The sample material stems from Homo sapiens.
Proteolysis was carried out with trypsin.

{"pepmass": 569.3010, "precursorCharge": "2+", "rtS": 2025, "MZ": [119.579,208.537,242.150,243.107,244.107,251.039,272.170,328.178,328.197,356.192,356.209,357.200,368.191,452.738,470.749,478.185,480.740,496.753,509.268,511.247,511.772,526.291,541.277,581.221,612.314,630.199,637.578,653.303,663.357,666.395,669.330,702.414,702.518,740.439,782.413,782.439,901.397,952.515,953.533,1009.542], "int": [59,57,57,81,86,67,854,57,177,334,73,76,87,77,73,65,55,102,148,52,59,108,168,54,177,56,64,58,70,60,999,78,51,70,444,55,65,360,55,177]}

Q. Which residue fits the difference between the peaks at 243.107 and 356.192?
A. Delta = 113.085; match: leucine or isoleucine (L/I) (residue mass 113.084).

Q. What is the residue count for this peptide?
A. Peptide length = 12 residues.

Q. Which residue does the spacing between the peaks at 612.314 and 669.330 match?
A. The gap comes to 57.016. The residue that fits is glycine (G), residue mass 57.021.

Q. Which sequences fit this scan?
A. {"[Carbamidomethyl]-AGGLLGAGPDPR": "85%", "none of these": "15%"}

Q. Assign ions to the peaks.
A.
* 272.170 = y2
* 541.277 = y5
* 612.314 = y6
* 669.330 = y7
* 782.413 = y8
* 952.515 = y10
* 1009.542 = y11
* 243.107 = b3
* 356.192 = b4
* 526.291 = b6
* 496.753 = y11-NH3^2
* 328.197 = a4
* 242.150 = int LGA

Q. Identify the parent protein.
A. Decreased expression in renal and prostate cancer protein (DERPC, P0CG12), residues 161 to 172.

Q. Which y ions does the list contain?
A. y2, y5, y6, y7, y8, y10 and y11.

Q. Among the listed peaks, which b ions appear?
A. b3, b4 and b6.

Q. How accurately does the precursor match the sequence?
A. m/z (calc) = 569.3042; error = -5.6 ppm.